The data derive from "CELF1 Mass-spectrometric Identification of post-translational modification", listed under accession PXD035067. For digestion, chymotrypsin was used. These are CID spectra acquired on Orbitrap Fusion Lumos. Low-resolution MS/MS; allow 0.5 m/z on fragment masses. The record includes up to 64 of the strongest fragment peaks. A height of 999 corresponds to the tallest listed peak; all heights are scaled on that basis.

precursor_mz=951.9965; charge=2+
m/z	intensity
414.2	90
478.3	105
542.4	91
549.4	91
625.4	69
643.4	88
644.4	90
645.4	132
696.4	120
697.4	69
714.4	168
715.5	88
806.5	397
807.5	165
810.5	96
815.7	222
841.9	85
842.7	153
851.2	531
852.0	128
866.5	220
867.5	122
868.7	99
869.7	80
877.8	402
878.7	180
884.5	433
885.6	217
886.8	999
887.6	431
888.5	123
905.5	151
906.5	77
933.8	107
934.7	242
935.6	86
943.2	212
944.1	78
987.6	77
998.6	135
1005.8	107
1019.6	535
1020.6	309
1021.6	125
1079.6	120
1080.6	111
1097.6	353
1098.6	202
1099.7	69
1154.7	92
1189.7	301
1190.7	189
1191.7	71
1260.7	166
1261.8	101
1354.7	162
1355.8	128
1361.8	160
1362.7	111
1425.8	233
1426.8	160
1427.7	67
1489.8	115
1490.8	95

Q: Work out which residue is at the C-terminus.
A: That is leucine or isoleucine (L/I).

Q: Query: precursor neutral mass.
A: Computed: 1901.978 Da. Method: (m/z − 1.00728) × 2.

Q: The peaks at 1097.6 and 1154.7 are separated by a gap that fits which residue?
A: The difference is 57.1, which corresponds to glycine (G), residue mass 57.0.

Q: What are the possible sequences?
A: QTLAGATAGLNVGSLAGM[+15.9949]AAL [high, 98%]

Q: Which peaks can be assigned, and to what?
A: 1019.6 -> y11 | 884.5 -> b10 | 806.5 -> y9 | 1097.6 -> b12 | 1020.6 -> y11 13C | 1189.7 -> y13 | 1425.8 -> b16 | 866.5 -> b10-H2O | 885.6 -> b10 13C | 943.2 -> parent-H2O²⁺ | 1098.6 -> b12 13C | 1190.7 -> y13 13C | 714.4 -> b8 | 1260.7 -> y14 | 807.5 -> y9 13C | 1354.7 -> b15 | 1361.8 -> y15 | 1426.8 -> b16 13C | 905.5 -> y10 | 998.6 -> b11 | 1355.8 -> b15 13C | 696.4 -> b8-H2O | 1079.6 -> b12-H2O | 1489.8 -> y17 | 1362.7 -> y15 13C | 478.3 -> y5 | 1261.8 -> y14 13C | 1490.8 -> y17 13C | 1154.7 -> b13 | 549.4 -> y6 | 542.4 -> b6 | 414.2 -> b4 | 644.4 -> y7-H2O | 643.4 -> b7 | 715.5 -> b8 13C | 906.5 -> y10 13C | 625.4 -> b7-H2O

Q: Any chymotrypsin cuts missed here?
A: No cut occurred after L3, L10 and L15, so the count is 3.

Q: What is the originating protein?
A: CUGBP Elav-like family member 1 (CELF1, Q92879), residues 319 to 339.